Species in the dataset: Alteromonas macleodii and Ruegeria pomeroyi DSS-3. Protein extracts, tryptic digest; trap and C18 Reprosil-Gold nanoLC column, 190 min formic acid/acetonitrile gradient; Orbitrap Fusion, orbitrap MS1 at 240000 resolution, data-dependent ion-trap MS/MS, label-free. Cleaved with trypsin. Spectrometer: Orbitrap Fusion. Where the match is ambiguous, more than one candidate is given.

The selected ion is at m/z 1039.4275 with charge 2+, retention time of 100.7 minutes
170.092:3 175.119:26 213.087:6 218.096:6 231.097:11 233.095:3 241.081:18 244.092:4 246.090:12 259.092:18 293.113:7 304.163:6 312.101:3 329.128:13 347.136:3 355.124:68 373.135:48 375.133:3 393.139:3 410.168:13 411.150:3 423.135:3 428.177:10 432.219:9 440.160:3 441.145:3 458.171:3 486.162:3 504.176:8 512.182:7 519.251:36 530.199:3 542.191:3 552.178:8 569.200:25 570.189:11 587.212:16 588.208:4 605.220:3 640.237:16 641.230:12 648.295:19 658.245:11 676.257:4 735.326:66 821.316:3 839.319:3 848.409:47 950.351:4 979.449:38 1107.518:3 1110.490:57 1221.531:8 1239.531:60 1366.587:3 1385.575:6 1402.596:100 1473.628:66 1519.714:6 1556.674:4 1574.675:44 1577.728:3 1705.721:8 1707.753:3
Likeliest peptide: EENMTAYEMMLSESQER (confident)
Modifications: none; Molecular formula: C83H132N22O34S3; Calculated monoisotopic mass: 2076.8438 Da; Share of listed intensity explained: 84%; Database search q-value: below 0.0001; Protein: Phosphoribosylformylglycinamidine synthase subunit PurL (purL, Q5LS98); Measured neutral mass: 2076.840 Da
Fragment annotation:
170.092 3 none
175.119 26 y1
213.087 6 none
218.096 6 NM-CO internal
231.097 11 a2
233.095 3 MT internal
241.081 18 b2-H2O
244.092 4 EN internal
246.090 12 NM internal
259.092 18 b2
293.113 7 YE internal
304.163 6 y2
312.101 3 none
329.128 13 NMT-H2O internal
347.136 3 NMT internal
355.124 68 b3-H2O
373.135 48 b3
375.133 3 ENM internal
393.139 3 none
410.168 13 none
411.150 3 none
423.135 3 none
428.177 10 none
432.219 9 y3
440.160 3 none
441.145 3 none
458.171 3 none
486.162 3 b4-H2O
504.176 8 b4
512.182 7 none
519.251 36 y4
530.199 3 none
542.191 3 none
552.178 8 none
569.200 25 none
570.189 11 none
587.212 16 b5-H2O
588.208 4 none
605.220 3 b5
640.237 16 none
641.230 12 none
648.295 19 y5
658.245 11 b6-H2O
676.257 4 b6
735.326 66 y6
821.316 3 b7-H2O
839.319 3 b7
848.409 47 y7
950.351 4 b8-H2O
979.449 38 y8
1107.518 3 none
1110.490 57 y9
1221.531 8 y10-H2O
1239.531 60 y10
1366.587 3 none
1385.575 6 y11-NH3
1402.596 100 y11
1473.628 66 y12
1519.714 6 none
1556.674 4 y13-H2O
1574.675 44 y13
1577.728 3 none
1705.721 8 y14
1707.753 3 none